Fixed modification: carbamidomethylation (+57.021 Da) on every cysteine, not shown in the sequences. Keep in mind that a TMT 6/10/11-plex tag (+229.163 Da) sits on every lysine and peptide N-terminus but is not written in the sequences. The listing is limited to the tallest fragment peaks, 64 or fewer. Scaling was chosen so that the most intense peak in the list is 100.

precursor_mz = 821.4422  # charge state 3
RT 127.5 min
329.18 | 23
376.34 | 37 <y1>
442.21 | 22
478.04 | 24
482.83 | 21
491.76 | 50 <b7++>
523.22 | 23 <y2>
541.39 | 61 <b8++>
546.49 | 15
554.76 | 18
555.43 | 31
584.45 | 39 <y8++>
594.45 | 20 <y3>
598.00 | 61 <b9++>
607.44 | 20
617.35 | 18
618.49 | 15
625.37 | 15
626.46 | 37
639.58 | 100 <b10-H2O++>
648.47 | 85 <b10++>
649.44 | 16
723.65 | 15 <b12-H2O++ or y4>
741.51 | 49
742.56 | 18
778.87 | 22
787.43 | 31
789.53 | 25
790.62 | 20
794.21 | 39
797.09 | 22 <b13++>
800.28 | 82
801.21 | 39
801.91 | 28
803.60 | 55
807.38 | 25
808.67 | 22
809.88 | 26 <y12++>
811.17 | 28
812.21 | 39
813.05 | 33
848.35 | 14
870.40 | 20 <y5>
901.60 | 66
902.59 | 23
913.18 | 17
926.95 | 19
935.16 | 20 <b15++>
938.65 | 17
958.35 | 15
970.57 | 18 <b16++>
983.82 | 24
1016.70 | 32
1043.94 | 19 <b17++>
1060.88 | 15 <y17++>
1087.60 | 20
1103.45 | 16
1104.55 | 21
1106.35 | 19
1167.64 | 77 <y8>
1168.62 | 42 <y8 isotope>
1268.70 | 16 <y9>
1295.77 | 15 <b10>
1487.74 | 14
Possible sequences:
1. LPNFGSHVLTPAEM(ox)EAFK (0.99)
Modifications: oxidation on M14; Molecular formula: C107[13C]8H178N24[15N]2O31S; Calculated monoisotopic mass: 2461.3081 Da; Error: -1.4 ppm; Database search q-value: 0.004; Protein's organism: Homo sapiens; Neutral mass: 2461.305 Da; Stretches of unproven order: P2-S6, P11-E13, M14-E15

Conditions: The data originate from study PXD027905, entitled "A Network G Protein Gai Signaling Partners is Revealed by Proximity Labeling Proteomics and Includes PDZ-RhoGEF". Origin (species): Homo sapiens. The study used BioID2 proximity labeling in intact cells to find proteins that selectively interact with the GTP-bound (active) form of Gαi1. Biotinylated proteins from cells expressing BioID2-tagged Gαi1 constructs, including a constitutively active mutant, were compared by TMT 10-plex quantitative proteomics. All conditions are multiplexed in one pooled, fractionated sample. Proteins were digested with trypsin. Instrument used: Orbitrap Fusion. Fragmentation used: CID. Low-resolution MS/MS; allow 0.5 m/z on fragment masses.